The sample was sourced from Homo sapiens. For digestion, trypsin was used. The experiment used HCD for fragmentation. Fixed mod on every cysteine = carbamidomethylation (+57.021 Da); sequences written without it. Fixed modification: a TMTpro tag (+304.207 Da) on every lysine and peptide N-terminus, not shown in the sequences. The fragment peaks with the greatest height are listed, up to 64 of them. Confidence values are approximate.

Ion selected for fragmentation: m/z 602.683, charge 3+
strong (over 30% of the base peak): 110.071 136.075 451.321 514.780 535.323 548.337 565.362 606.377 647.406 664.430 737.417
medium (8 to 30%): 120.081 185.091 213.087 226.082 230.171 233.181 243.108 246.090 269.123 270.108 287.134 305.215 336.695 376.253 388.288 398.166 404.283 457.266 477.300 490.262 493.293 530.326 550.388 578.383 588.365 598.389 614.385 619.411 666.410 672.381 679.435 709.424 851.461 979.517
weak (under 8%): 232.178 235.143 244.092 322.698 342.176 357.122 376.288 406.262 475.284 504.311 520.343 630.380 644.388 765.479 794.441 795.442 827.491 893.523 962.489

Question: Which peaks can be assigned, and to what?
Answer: 451.321 [y1 +K] | 550.388 [y2 +V] | 679.435 [y3 +E] | 893.523 [y5 +DV] | 404.283 [b1 +V] | 535.323 [b2 +M] | 672.381 [b3 +H] | 336.695 [b3^2+] | 457.266 [b5^2+ +LQ] | 514.780 [b6^2+ +D] | 376.288 [a1] | 644.388 [a3] | 110.071 [H immonium] | 305.215 [intact tag]

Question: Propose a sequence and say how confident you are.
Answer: {"VMHLQDVEVK": 0.90}

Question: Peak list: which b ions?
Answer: b1, b2, b3, b5 and b6.

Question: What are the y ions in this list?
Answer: y1, y2, y3 and y5.

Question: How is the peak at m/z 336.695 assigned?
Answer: The ion b3^2+ gives the peak at m/z 336.695; it corresponds to the first 3 residues (VMH), charge 2+.

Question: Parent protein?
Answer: E3 ubiquitin-protein ligase TRIM4 (TRIM4, Q9C037), residues 174 to 183.